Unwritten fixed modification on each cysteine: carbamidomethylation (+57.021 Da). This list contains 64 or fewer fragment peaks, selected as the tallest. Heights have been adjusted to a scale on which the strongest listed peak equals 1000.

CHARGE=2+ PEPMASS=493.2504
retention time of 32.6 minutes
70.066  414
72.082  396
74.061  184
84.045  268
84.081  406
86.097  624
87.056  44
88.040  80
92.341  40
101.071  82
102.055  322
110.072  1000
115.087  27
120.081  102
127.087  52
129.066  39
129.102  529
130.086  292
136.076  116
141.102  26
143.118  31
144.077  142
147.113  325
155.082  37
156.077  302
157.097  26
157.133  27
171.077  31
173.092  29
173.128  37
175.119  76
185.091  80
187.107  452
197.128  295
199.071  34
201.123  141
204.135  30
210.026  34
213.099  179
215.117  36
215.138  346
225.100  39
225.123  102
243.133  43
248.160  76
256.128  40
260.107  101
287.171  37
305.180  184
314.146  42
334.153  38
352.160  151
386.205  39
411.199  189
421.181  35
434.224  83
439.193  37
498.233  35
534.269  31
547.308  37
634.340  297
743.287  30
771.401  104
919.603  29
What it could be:
#1 DVHSIEGTK - 99%
Formula: C41H68N12O16
Calculated monoisotopic mass: 984.4876 Da
Intensity explained: 73%
Cleavages seen: 7 of 8
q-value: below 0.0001
Protein match: Titin isoform X1 (ttn.2, A0AC58GHF7)
Residues: 2163-2171
Organism: Danio rerio
Observed mass: 984.486 Da
Residues whose order the peaks leave open: D1-V2
Fragment ions:
  110.072 imm(H)
  86.097 imm(L/I)
  129.102 y1-H2O
  187.107 a2
  84.081 imm(K-NH3)
  72.082 imm(V)
  215.138 internal IE-CO
  147.113 y1
  102.055 imm(E)
  634.340 y6
  130.086 y1-NH3
  84.045 imm(E-H2O)
  411.199 a4
  74.061 imm(T)
  305.180 y3
  352.160 b3
  201.123 internal SI
  771.401 y7
  225.123 internal IE-H2O
  434.224 y4
  88.040 a1
  248.160 y2
  243.133 internal IE
  386.205 y7 2+
  225.100 internal HS
  334.153 b3-H2O
  287.171 y3-H2O
  439.193 b4
  547.308 y5
  173.128 internal SI-CO
  421.181 b4-H2O
  534.269 b5-H2O

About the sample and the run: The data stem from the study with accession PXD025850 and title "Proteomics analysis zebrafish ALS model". Sample organism: Danio rerio. enzyme=trypsin. Tandem mass spectra were obtained on Q Exactive.